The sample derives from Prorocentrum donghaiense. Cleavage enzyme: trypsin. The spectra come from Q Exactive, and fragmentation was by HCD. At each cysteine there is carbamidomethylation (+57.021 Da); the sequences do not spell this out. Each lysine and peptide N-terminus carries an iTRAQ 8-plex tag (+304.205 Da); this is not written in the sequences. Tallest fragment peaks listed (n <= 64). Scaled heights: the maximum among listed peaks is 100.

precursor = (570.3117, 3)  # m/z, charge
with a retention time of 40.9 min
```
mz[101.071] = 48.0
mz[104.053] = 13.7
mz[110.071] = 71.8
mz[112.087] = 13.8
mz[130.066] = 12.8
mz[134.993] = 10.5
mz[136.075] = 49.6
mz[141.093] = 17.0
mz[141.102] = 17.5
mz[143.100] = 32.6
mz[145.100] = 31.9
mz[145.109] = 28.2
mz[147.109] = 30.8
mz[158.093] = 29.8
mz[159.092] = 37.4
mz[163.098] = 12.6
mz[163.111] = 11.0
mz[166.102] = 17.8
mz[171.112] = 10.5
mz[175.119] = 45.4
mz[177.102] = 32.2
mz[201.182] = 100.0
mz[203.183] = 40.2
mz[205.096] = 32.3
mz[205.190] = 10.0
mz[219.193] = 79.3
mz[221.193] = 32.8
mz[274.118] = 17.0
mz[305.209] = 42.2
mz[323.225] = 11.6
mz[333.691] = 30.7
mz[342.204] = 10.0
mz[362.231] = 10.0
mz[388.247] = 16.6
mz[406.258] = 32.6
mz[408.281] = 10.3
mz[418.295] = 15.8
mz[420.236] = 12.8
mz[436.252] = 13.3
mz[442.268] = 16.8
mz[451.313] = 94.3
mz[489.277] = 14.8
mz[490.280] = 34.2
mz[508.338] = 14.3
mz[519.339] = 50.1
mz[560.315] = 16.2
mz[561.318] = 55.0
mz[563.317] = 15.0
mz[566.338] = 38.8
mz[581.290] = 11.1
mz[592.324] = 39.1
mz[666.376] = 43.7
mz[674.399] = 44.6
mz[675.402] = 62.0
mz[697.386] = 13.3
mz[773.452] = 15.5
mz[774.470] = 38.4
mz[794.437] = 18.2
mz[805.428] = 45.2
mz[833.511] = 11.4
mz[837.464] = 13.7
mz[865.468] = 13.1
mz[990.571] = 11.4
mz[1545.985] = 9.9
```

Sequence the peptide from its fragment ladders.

The precursor at m/z 570.3117 with charge 3+ has a neutral mass of 1707.913 Da.

y fragments, read from the C-terminus, starting with one water and one proton (19.018):
y1 451.313: +432.295 = K(+304.21)
y2 566.338: +115.025 = D
y3 697.386: +131.048 = M
Interval from the last y ion to the full peptide (MH+): 1011.53 = a gap, left open

In the b series, reading runs from the N-terminus and begins at a proton (1.007):
b1 406.258: +405.251 = T with the terminal +304.21
b2 519.339: +113.081 = L/I
b3 666.376: +147.037 = M(+15.99)
b4 794.437: +128.061 = Q
b5 865.468: +71.031 = A

Joining the ladders at b 865.468 and y 697.386: 147.07 = F

The matching sequence is TLM[+15.9949]QAFMDK, which has a calculated mass of 1707.915 Da. The masses do not tell L from I, so that choice is not read from the ladders.

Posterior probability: 0.99
What each peak is: 101.07 (Imm-Q), 104.05 (Imm-M), 305.21 (intact tag), 406.26 (b1), 451.31 (y1), 519.34 (b2), 566.34 (y2), 666.38 (b3), 697.39 (y3), 794.44 (b4), 865.47 (b5)